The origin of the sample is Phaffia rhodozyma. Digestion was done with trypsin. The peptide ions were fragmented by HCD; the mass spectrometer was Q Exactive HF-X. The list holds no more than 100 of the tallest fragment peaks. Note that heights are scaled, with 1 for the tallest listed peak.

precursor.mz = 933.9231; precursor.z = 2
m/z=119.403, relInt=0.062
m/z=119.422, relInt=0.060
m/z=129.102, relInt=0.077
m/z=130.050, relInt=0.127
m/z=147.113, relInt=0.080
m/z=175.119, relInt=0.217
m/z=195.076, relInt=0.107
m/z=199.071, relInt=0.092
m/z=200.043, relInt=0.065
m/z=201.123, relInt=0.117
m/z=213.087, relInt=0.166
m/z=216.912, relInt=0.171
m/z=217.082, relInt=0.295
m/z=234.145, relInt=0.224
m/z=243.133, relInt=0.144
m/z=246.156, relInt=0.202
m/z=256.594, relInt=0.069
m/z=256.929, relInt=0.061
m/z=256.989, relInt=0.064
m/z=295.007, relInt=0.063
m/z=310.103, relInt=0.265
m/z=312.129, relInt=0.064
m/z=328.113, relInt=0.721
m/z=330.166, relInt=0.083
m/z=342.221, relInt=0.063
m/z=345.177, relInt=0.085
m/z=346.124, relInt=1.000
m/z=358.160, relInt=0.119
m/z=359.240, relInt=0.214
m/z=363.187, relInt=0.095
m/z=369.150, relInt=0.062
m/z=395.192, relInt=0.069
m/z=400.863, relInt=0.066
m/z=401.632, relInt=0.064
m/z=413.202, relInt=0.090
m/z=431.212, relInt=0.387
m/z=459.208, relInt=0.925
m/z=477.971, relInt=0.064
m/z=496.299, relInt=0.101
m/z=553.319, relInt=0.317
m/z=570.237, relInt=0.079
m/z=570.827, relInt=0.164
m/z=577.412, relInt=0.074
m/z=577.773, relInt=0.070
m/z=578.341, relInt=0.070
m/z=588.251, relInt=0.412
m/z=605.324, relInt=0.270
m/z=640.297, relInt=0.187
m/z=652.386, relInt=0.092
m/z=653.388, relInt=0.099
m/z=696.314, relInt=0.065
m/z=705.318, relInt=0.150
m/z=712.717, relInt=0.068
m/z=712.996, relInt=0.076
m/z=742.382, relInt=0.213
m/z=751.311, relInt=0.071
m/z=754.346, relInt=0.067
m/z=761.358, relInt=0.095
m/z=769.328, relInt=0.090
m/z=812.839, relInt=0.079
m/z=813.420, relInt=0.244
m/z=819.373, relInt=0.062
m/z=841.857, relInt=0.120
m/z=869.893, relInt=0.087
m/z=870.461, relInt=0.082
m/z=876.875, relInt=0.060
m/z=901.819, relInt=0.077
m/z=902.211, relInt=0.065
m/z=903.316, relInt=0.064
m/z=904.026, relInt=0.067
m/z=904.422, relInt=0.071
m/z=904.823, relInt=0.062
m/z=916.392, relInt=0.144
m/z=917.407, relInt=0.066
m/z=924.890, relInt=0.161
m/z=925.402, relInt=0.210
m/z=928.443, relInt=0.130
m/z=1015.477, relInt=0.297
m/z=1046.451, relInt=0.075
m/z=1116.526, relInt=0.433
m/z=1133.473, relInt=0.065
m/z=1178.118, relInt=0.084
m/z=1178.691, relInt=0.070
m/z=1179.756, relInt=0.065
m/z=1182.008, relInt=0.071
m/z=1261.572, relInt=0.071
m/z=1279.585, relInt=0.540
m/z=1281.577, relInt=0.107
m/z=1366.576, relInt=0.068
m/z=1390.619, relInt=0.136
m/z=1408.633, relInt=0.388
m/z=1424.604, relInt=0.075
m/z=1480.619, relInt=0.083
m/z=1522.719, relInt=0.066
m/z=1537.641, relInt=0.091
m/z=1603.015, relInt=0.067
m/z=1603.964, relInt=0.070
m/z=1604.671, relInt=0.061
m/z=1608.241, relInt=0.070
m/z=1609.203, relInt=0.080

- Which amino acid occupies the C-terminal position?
  K, lysine.

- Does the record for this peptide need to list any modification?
  Yes, the peptide is modified: acetylation on the N-terminus and a diglycine remnant of ubiquitin on K12.

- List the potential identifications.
  - (ac)-STDIEYTSDAHK(gg)ESK 0.99

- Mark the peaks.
  b3 346.124 | b4 459.208 | b3-H2O 328.113 | y10 1279.585 | y9 1116.526 | b5 588.251 | y11 1408.633 | a4 431.212 | y8 1015.477 | internal TD 217.082 | y4 605.324 | y6 813.420 | y2 234.145 | y5 742.382 | precursor-NH3 2+ 925.402 | y10 2+ 640.297 | b2-H2O 213.087 | internal IE 243.133 | y11-H2O 1390.619 | y7 928.443 | b1 130.050 | internal DIE 358.160 | y3 363.187 | y12 2+ 761.358 | internal TD-H2O 199.071 | y3-H2O 345.177 | internal TDI 330.166 | y1 147.113 | b5-H2O 570.237 | y1-H2O 129.102 | y10-H2O 1261.572 | b6 751.311

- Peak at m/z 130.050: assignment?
  m/z 130.050 is due to b1, that is, the first residue (S), charge 1+.

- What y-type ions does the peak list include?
  y1, y2, y3, y4, y5, y6, y7, y8, y9, y10, y11 and y12.

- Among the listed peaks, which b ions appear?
  b1, b3, b4, b5 and b6.

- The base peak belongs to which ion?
  The peak at m/z 346.124 belongs to b3, i.e. the first 3 residues (STD), charge 1+.